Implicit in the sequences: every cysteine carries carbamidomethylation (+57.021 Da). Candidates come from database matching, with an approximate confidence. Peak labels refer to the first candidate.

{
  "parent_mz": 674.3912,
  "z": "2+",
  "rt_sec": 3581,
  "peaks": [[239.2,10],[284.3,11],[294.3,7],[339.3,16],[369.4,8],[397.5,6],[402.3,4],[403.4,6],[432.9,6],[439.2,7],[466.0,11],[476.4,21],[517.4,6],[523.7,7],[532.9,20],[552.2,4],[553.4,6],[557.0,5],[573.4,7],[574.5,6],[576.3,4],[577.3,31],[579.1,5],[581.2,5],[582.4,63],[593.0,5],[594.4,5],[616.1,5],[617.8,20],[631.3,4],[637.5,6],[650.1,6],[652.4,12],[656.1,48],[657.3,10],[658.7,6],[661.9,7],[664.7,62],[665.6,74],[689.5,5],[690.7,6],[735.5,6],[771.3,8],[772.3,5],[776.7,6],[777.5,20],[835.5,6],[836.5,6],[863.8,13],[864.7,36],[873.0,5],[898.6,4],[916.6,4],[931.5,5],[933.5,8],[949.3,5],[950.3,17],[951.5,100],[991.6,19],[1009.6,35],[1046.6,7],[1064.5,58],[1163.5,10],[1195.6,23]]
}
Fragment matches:
| m/z | ion |
|---|---|
| 339.3 | y2 |
| 476.4 | y3 |
| 577.3 | y4 |
| 777.5 | y6 |
| 864.7 | y7 |
| 432.9 | y7++ |
| 951.5 | y8 |
| 1064.5 | y9 |
| 532.9 | y9++ |
| 1163.5 | y10 |
| 582.4 | y10++ |
| 617.8 | y11++ |
| 284.3 | b3 |
| 397.5 | b4 |
| 771.3 | b8 |
| 1009.6 | b10 |
| 1195.6 | b11 |
| 933.5 | y8-H2O |
| 1046.6 | y9-H2O |
| 553.4 | b6-H2O |
| 991.6 | b10-H2O |
| 369.4 | a4 |
| 665.6 | prec-H2O++ |
Assignment: LAVLSSSLTHWK[Label:13C(6)] [very strong]
Modifications: a heavy SILAC label on K12; Elemental formula: C56[13C]6H100N16O17; Calculated monoisotopic mass: 1346.7654 Da; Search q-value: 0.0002; Measured neutral mass: 1346.768 Da; Stretches of unproven order: S7-L8

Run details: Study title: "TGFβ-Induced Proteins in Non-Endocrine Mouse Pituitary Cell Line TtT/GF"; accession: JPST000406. Sample species: Mus musculus. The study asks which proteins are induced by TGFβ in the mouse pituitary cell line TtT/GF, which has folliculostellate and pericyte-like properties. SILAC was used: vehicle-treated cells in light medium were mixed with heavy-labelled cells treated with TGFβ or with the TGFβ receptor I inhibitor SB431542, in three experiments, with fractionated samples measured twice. Sample conditions: strain: TtT/GF; material: cultured cells; silac mix: vehicle (light) and TGFβ (heavy); fraction: fraction 23. Digest: trypsin. The peptides were measured on LTQ Orbitrap. Expect fragment mass errors of up to 0.5 m/z.